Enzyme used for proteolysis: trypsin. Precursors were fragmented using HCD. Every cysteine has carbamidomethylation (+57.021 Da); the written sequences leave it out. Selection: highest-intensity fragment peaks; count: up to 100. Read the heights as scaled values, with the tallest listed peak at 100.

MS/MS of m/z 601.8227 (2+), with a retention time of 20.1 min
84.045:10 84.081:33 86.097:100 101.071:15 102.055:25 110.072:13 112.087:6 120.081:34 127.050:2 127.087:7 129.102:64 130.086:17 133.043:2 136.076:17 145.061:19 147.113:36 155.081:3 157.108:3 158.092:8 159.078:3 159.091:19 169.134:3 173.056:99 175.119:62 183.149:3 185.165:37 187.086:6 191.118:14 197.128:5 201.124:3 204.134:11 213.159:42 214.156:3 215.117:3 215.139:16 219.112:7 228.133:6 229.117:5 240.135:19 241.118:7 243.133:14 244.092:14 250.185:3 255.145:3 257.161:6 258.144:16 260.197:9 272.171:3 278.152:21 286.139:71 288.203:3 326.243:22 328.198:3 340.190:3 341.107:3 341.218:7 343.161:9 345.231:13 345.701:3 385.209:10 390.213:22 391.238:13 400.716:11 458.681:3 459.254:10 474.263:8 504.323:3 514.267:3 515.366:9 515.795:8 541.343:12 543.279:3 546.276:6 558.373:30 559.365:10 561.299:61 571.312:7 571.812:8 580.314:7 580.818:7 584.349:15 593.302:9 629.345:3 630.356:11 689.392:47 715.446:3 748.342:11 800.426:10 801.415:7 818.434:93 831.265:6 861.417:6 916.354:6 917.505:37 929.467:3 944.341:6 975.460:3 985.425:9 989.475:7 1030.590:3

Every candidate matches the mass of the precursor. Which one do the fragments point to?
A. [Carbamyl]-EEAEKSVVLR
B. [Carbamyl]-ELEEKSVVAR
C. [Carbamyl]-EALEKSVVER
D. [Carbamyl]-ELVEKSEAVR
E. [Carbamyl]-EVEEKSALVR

The answer is D.

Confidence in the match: 0.99
Peak labels:
  84.045 imm E-H2O
  84.081 imm K-NH3
  86.097 imm L/I
  102.055 imm E
  112.087 imm R-NH3
  145.061 a1+
  157.108 y1-H2O+
  158.092 y1-NH3+
  173.056 b1+
  175.119 y1+
  185.165 int(LV-CO)
  201.124 int(VE-CO)
  213.159 int(LV)
  229.117 int(VE)
  257.161 y2-NH3+
  258.144 a2+
  286.139 b2+
  328.198 y3-NH3+
  385.209 b3+
  400.716 y7-H2O++
  459.254 y8++
  474.263 y4+
  515.795 y9++
  543.279 y5-H2O+
  561.299 y5+
  593.302 parent-NH3++
  689.392 y6+
  800.426 y7-H2O+
  801.415 y7-NH3+
  818.434 y7+
  917.505 y8+
  929.467 b8+
  1030.590 y9+